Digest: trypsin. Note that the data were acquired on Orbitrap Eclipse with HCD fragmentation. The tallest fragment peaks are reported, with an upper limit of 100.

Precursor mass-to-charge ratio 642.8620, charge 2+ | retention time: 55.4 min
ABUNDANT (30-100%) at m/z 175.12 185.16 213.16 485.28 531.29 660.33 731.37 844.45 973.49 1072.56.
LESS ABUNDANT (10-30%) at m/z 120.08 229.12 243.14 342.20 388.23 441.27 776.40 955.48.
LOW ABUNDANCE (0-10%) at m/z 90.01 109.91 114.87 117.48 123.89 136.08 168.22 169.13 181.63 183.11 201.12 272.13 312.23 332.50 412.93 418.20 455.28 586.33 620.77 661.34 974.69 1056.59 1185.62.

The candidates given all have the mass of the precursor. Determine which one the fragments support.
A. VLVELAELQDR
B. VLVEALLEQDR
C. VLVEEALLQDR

VLVELAELQDR, candidate A. Matched fragment ions of the b and y series: 11 for A, 9 for B and 9 for C.

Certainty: very high
Fragment ions: 175.12 = y1, 185.16 = a2, 201.12 = VE-CO internal, 213.16 = b2, 229.12 = VE internal, 272.13 = y2-H2O, 312.23 = b3, 342.20 = LVE internal, 418.20 = y3, 441.27 = b4, 455.28 = LVEL internal, 531.29 = y4, 660.33 = y5, 731.37 = y6, 844.45 = y7, 955.48 = y8-H2O, 973.49 = y8, 1072.56 = y9